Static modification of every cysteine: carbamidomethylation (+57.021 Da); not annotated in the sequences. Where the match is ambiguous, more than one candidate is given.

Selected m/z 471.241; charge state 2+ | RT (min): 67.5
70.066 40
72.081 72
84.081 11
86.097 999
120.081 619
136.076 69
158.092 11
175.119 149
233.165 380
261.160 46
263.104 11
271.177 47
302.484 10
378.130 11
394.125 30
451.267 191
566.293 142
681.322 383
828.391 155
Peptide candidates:
* LFDDYLR - confident, 99%
Mods: none | Monoisotopic mass: 940.4654 Da | Intensity explained: 96% | Neutral mass: 940.467 Da
Peak annotations: 175.119: y1, 451.267: y3, 566.293: y4, 681.322: y5, 828.391: y6, 261.160: b2, 158.092: y1-NH3, 271.177: y2-NH3, 233.165: a2, 263.104: internal FD, 378.130: internal FDD, 394.125: internal DDY, 86.097: imm L/I, 120.081: imm F, 136.076: imm Y

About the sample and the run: Derived from Microbacterium sp. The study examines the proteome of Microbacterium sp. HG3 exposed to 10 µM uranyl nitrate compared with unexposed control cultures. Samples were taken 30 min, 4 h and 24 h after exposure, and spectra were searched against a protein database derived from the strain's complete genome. Experimental condition: strain: HG3. Peptides were generated by digestion with trypsin. The peptides were measured on Q Exactive HF.